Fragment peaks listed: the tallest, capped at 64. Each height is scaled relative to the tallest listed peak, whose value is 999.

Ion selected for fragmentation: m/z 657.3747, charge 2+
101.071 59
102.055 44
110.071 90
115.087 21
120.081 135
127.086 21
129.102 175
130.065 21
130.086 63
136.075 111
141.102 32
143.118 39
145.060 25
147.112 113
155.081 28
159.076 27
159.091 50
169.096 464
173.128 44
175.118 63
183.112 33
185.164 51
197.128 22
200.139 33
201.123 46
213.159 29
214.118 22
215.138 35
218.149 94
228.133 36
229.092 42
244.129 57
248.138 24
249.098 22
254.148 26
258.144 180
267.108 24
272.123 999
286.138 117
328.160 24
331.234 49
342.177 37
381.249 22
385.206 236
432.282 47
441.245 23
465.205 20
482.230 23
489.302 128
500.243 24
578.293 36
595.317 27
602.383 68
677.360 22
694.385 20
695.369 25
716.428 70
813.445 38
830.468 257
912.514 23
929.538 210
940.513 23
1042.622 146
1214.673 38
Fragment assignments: 272.12 is b(2), 830.47 is y(8), 385.21 is b(3), 929.54 is y(9), 258.14 is internal-D[+57.0215]L-CO, 129.10 is y(1)-H2O, 1042.62 is y(10), 489.30 is y(5), 286.14 is internal-D[+57.0215]L, 147.11 is y(1), 218.15 is y(2), 716.43 is y(7), 602.38 is y(6), 130.09 is y(1)-NH3, 244.13 is a(2), 185.16 is internal-LV-CO, 331.23 is y(3), 432.28 is y(4), 201.12 is y(2)-NH3, 229.09 is internal-NN, 1214.67 is y(11), 813.45 is y(8)-NH3, 342.18 is internal-NNL, 228.13 is internal-NL, 215.14 is internal-TI, 200.14 is y(2)-H2O, 213.16 is internal-LV, 159.08 is internal-GT, 328.16 is internal-VNN, 912.51 is y(9)-NH3, 441.25 is internal-LVNN, 197.13 is internal-TI-H2O, 214.12 is internal-VN
Rank 1: VD[+57.0215]LVNNLGTIAK, 65%; or [+57.0215]-VDLVNNLGTIAK, 25%
Protein match: Heat shock protein 90 (Q5DK78)
Taxon: Phaeodactylum tricornutum
Observed mass: 1312.735 Da

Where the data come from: The sample comes from Phaeodactylum tricornutum. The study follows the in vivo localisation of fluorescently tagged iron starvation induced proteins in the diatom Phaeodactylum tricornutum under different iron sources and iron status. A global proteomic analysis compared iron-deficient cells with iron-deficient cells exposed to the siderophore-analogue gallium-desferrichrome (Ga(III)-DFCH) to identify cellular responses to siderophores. Enzyme: trypsin. Measurements were performed with Q Exactive Plus as the instrument.